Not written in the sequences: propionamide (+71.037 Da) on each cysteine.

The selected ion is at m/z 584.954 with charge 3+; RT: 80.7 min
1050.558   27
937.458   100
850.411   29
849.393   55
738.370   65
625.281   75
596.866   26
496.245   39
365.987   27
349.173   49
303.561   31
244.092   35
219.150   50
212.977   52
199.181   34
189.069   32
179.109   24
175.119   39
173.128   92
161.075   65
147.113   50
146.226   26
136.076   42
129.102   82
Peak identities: 129.102 y1-H2O, 147.113 y1, 161.075 a2, 189.069 b2, 244.092 internal DQ, 349.173 y3, 496.245 y4, 625.281 y5, 738.370 y6, 849.393 y7-NH3, 937.458 y8, 1050.558 y9
Suggested sequence: GMSIDQALAQLEFSDK
Confidence: 99%
PTMs: none
Chemical formula: C75H121N19O27S
Monoisotopic mass: 1751.8400 Da
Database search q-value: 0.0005
Protein: Large ribosomal subunit protein uL22m (MRPL22, Q3SZX5)
Protein positions: 88-103
Taxon: Bos taurus
Neutral mass: 1751.840 Da

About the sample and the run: Sample origin: Bos taurus. Sample details: strain: German Holstein; material: kidney cortex and medulla; medium: total mixed ration, 15% crude protein. Digested with trypsin. Instrument of acquisition: Q Exactive HF.